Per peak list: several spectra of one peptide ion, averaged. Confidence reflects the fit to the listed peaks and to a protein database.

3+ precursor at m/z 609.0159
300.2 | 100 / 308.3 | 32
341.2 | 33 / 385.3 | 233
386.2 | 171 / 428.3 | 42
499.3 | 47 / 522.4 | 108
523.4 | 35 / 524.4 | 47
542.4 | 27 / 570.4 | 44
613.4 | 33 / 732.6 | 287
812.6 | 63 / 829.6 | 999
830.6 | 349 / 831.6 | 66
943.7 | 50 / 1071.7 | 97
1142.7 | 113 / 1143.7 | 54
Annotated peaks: 385.3 = y3; 499.3 = b5; 522.4 = y4; 523.4 = y4 isotope; 542.4 = a6; 570.4 = b6; 732.6 = y6; 812.6 = y7-NH3; 829.6 = y7; 830.6 = y7 isotope; 1071.7 = y9; 1142.7 = y10; 1143.7 = y10 isotope
Putative peptide: AAQDIALAELPPIHPIR
Match probability: 0.99
Mods: none
Chemical formula: C83H137N23O23
Intensity explained: 81%
Bonds covered: 8 of 16
Order not fixed by the main ion series: A1-I5, E9-L10, P12-I13, P15-R17

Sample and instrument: The sample is from Zea mays. MS/MS fragmentation: HCD. Fragment masses are of low resolution, good to about 0.5 m/z.